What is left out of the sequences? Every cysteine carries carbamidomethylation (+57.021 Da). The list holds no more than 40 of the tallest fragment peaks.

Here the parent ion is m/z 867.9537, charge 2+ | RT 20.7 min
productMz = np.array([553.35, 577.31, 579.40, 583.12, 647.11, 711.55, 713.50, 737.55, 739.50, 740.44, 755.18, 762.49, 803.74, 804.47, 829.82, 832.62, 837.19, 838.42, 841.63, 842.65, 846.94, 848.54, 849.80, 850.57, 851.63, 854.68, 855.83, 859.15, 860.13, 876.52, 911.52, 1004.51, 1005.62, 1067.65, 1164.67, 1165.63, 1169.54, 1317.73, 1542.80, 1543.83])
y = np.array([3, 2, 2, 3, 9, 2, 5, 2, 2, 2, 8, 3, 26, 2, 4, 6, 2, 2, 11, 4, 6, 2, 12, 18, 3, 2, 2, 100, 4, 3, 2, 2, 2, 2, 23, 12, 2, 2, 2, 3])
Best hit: EPSEKPPEKPSKPER
Certainty: very high
Elemental formula: C75H123N21O26
Share of listed intensity explained: 71%
Backbone bonds with an ion: 6 of 14
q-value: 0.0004
Protein match: Microtubule-associated protein 1A (Map1a, Q9QYR6)
Measured neutral mass: 1733.893 Da
Annotated peaks:
713.50	y6
841.63	y7
1164.67	y10
583.12	y10++
647.11	y11++
755.18	y13++
803.74	y14++
553.35	b5-H2O
876.52	b8-H2O
1317.73	b12-NH3
1543.83	b14-NH3
737.55	a7
859.15	precursor-H2O++
842.65	y7 iso1
1165.63	y10 iso1

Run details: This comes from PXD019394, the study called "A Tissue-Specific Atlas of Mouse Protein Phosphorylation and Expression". Sample: Mus musculus. The sample: run type: fraction series; material: brain; extract: whole proteome, in-gel tryptic digest; fraction: 2. Enzymatic digestion was performed using trypsin. Instrument = LTQ Orbitrap; fragmentation = CID. MS2 resolution: low (0.5 m/z tolerance).